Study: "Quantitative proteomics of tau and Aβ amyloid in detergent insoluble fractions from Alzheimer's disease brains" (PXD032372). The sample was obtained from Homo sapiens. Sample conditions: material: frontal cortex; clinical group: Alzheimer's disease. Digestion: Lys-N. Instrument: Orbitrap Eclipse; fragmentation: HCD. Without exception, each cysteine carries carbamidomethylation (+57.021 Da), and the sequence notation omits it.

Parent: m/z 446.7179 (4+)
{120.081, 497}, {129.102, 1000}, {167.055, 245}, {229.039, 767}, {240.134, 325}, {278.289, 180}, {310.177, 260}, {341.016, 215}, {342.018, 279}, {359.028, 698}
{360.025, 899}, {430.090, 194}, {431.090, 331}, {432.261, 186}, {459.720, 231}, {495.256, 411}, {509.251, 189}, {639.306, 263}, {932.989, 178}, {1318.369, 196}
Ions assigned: y2 +KY (310.18), y5 +EAE (639.31), b7(2+) (459.72), b8(2+) +V (509.25), b2-18 (240.13)
Candidate: KEDIERM[+15.9949]VQEAEKY (90%)
PTMs: oxidation on M7 | Backbone bonds with an ion: 4 of 13 | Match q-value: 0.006 | Protein: Heat shock cognate 71 kDa protein (HSPA8, P11142) | Position in protein: 512-525 | Organism: Homo sapiens | Measured neutral mass: 1782.842 Da | Order not fixed by the main ion series: K1-M7, E10-E12, K13-Y14